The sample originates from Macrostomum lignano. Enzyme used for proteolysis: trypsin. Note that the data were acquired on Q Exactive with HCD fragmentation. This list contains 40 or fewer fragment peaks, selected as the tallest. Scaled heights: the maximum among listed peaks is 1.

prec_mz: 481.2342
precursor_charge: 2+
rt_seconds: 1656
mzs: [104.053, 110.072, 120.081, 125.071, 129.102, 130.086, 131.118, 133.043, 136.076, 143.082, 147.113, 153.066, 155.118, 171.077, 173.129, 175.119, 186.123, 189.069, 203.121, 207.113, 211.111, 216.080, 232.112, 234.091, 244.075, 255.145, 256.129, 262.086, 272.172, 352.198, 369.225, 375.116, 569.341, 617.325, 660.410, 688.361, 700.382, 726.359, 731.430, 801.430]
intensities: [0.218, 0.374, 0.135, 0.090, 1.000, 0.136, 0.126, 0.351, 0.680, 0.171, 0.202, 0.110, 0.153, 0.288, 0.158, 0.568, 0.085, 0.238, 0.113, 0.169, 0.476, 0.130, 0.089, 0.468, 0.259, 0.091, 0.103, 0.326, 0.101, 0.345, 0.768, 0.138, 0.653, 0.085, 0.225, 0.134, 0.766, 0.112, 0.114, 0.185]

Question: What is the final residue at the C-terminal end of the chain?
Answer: Arginine, written R.

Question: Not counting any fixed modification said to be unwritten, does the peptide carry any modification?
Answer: Yes, the peptide carries carbamidomethylation on C1.

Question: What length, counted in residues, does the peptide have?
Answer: Number of residues: 8.

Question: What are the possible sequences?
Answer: {"C[Carbamidomethyl]TMSLPPR": "very high"}

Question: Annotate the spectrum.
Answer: y3 369.225, y6 700.382, y5 569.341, y1 175.119, a2 234.091, a1 133.043, y3-NH3 352.198, b2 262.086, b2-H2O 244.075, imm(M) 104.053, y7 801.430, b3-H2O 375.116, y2 272.172, y2-NH3 255.145

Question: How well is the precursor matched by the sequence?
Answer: Error +1.8 ppm vs. calculated m/z 481.2333.

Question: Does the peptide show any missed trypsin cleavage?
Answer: Missed sites: 0.